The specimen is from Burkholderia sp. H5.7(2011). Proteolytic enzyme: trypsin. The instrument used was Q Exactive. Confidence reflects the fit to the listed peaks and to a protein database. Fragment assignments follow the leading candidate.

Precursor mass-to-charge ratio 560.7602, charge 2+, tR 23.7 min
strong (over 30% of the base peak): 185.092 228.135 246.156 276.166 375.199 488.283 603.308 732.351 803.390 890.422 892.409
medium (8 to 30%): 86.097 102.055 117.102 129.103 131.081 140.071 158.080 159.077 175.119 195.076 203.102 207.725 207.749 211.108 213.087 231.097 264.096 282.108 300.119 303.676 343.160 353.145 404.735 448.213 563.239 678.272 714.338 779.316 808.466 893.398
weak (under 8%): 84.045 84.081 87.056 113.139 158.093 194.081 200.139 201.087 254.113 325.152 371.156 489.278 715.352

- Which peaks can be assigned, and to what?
  175.12: y1+, 246.16: y2+, 375.20: y3+, 488.28: y4+, 603.31: y5+, 732.35: y6+, 803.39: y7+, 890.42: y8+, 231.10: b2+, 158.09: y1-NH3+, 714.34: y6-H2O+, 213.09: b2-H2O+, 300.12: b3-H2O+, 371.16: b4-H2O+, 102.06: a1+, 203.10: a2+, 131.08: SA-CO internal, 159.08: SA internal, 201.09: AE internal, 84.05: Imm-E-H2O, 86.10: Imm-L/I

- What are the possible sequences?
  ETSAEDIEAR
Confidence: very high
Next best: -

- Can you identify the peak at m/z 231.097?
  The annotation at m/z 231.097 is b2+, which stands for the first 2 residues (ET), charge 1+.

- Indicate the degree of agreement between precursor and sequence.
  With a calculated m/z of 560.7595, the error comes to +1.3 ppm.

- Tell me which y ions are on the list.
  y1, y2, y3, y4, y5, y6, y7 and y8.

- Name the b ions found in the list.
  b2.